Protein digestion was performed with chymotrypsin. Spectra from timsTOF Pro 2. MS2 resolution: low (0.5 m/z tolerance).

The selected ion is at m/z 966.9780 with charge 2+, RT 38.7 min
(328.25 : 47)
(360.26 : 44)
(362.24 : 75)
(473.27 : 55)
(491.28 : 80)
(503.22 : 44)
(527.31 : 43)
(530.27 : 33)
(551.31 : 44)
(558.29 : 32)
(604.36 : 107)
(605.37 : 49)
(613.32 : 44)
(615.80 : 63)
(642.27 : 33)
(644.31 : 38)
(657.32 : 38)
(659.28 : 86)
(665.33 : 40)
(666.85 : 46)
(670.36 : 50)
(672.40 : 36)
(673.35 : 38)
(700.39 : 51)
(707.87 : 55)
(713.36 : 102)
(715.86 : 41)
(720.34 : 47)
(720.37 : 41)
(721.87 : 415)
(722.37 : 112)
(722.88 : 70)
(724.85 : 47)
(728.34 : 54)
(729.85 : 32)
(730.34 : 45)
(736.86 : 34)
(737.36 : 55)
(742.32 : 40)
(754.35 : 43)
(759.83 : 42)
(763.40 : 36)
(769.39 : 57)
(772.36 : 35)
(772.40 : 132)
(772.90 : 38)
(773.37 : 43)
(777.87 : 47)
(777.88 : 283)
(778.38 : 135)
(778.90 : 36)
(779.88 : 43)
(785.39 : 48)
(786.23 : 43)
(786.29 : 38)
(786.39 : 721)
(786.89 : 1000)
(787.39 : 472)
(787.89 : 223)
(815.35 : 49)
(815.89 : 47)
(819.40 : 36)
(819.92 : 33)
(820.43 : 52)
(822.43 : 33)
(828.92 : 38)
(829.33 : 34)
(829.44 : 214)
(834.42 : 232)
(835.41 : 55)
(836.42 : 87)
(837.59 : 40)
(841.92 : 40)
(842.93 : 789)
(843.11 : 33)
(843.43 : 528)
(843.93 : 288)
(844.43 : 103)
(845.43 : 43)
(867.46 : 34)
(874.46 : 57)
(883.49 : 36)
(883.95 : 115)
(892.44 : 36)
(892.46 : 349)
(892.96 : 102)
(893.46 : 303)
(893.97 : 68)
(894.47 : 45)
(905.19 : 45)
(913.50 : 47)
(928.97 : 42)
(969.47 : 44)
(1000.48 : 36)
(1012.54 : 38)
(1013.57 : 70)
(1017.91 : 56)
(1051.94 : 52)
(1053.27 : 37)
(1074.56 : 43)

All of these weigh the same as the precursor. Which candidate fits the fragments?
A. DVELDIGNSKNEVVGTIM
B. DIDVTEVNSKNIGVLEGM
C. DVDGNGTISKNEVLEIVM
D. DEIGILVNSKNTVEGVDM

C; DVDGNGTISKNEVLEIVM.

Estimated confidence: 99%
Assigned peaks: y3 362.24, y4 491.28, a6 530.27, b6 558.29, y5 604.36, y5 isotope 605.37, b7-NH3 642.27, b7 659.28, b14²⁺ 721.87, b8-H2O 754.35, b8 772.40, b15²⁺ 786.39, b16²⁺ 842.93, b17²⁺ 892.46, b10-H2O 969.47, y9 1074.56